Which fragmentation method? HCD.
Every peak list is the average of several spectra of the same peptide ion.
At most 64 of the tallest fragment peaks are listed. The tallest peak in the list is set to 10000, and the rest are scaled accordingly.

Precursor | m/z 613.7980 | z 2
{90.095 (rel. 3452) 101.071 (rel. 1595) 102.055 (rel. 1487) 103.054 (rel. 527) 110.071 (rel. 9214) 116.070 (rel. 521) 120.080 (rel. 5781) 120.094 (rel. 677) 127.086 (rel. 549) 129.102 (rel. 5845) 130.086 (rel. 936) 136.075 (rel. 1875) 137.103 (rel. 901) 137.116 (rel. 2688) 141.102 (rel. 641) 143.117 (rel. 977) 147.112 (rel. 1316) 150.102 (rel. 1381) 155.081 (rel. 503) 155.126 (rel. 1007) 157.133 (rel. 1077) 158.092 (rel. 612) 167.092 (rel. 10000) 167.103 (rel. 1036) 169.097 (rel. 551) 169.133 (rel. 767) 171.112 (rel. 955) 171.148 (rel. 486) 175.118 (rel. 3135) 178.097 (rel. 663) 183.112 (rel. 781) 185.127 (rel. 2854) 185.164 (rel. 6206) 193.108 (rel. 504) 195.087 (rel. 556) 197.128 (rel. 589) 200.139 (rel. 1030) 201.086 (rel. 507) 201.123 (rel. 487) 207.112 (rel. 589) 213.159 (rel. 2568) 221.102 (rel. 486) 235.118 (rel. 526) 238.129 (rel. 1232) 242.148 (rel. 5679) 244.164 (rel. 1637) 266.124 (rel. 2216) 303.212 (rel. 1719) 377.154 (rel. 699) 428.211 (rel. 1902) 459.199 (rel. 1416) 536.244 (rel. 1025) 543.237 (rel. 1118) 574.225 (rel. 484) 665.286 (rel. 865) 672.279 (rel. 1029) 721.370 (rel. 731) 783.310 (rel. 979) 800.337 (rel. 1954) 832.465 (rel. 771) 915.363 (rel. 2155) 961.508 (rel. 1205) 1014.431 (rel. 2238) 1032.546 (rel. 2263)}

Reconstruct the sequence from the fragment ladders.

Since the precursor at m/z 613.7980 has charge 2+, its neutral mass is 1225.581 Da.

Beginning at water plus a proton (19.018), read the y ions from the C-terminus:
y1 185.127: +166.109 = R(+10.01)
y2 242.148: +57.021 = G
y? 428.211: +186.063 = a gap (could be W, or A + D, or E + G, in either order)
y? 543.237: +115.026 = D
y? 672.279: +129.042 = E
y? 800.337: +128.058 = Q
y? 915.363: +115.026 = D
y? 1014.431: +99.068 = V
Subtracting the last y ion from MH+: 212.16 = a gap (could be L/I + V, in either order)

Reading, N- to C-terminus: [gap 212.16]VDQED[gap 186.063]GR(+10.01) (unresolved stretches are given as masses).

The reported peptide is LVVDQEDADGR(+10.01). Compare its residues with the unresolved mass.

LV accounts for the 212.16 gap (calc. 212.152).
AD accounts for the 186.063 gap (calc. 186.064).
Its calculated mass is 1225.581 Da, and the precursor gives 1225.581.

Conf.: confident
Fragment matches: 185.16 = a2 | 242.15 = y2 | 185.13 = y1 | 213.16 = b2 | 1014.43 = y9 | 915.36 = y8 | 800.34 = y7 | 428.21 = y4 | 101.07 = Imm-Q | 102.06 = Imm-E | 543.24 = y5 | 672.28 = y6 | 783.31 = y7-NH3